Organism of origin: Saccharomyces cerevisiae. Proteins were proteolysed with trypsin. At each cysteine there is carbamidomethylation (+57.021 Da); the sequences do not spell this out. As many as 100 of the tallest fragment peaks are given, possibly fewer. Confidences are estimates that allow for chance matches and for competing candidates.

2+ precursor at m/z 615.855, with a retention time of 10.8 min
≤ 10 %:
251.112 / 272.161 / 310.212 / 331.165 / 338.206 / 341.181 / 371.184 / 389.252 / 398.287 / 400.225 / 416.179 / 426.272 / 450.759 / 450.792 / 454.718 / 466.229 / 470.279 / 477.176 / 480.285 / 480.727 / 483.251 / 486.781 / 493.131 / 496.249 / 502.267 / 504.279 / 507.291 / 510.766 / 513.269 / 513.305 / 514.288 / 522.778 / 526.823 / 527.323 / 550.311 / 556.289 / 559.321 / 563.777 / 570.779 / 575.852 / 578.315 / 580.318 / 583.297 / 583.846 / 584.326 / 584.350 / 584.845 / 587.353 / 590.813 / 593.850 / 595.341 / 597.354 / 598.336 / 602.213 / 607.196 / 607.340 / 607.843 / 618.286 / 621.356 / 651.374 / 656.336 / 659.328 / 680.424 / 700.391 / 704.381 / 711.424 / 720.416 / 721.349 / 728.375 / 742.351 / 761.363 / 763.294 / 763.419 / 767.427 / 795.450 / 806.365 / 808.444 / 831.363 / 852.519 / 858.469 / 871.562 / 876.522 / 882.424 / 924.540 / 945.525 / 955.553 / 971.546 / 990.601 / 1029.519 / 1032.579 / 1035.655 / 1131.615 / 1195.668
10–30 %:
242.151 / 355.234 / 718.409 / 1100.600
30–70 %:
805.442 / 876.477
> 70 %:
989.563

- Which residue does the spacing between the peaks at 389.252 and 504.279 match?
  The interval measures 115.027 and matches aspartate (D), residue mass 115.027.

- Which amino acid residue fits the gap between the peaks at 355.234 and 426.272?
  The spacing of 71.038 matches alanine (A), whose residue mass is 71.037.

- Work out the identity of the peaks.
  {"389.252": "y(3) +LTR", "504.279": "y(4) +D", "718.409": "y(6) +TI", "805.442": "y(7) +S", "876.477": "y(8) +A", "989.563": "y(9) +L", "559.321": "y(10)++ +Q", "242.151": "b(2) +LQ", "355.234": "b(3) +L", "426.272": "b(4) +A", "513.305": "b(5) +S", "955.553": "b(9)", "858.469": "y(8)-H2O", "971.546": "y(9)-H2O", "1100.600": "y(10)-NH3", "550.311": "y(10)-H2O++", "338.206": "b(3)-NH3", "607.340": "p-NH3++", "272.161": "internal LAS", "607.843": "p-NH3++ isotope"}

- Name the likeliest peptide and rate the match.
  LQLASTIDLTR
ID confidence: 0.99

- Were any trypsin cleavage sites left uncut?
  None.

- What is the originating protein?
  G1/S-specific cyclin CLN1 (CLN1, P20437), residues 381 to 391.

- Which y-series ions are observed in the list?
  y3, y4, y6, y7, y8, y9 and y10.

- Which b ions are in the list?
  b2, b3, b4, b5 and b9.